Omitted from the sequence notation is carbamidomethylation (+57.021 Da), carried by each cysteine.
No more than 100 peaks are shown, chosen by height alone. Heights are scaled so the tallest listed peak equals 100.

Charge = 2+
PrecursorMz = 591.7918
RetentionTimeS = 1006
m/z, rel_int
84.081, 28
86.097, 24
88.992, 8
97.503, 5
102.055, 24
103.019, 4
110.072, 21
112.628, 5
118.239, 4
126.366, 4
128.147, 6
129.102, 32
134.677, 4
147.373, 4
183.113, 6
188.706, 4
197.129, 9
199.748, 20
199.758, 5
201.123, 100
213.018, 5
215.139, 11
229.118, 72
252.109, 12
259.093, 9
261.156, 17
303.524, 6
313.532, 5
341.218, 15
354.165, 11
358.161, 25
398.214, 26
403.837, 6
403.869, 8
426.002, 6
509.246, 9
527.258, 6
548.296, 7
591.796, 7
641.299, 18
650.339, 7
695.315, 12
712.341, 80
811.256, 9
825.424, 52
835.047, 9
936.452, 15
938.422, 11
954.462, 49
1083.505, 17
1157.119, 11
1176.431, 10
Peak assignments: y2 at 261.156, y3 at 398.214, y4 at 527.258, y5 at 641.299, y6 at 712.341, y7 at 825.424, y8 at 954.462, y9 at 1083.505, b2 at 229.118, b3 at 358.161, y1-H2O at 129.102, y4-H2O at 509.246, y6-NH3 at 695.315, y8-H2O at 936.452, a2 at 201.123, internal HN at 252.109, internal EE at 259.093, Imm-K-NH3 at 84.081, Imm-L/I at 86.097, Imm-E at 102.055, Imm-H at 110.072
Peptide matches: {"VEELANEHNK": "confident"}
PTMs: none | Monoisotopic mass: 1181.5677 Da | Precursor mass error: +1.2 ppm | Explained intensity: 74% | Bonds covered: 8 of 9 | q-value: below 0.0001

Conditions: Organism: Schistosoma mansoni. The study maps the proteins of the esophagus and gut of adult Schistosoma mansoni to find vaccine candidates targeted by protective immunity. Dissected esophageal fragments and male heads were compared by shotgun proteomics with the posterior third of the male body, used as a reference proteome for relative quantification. The sample: material: esophageal fragment; time: adult, 45 days after mouse infection. The peptides result from digestion with trypsin.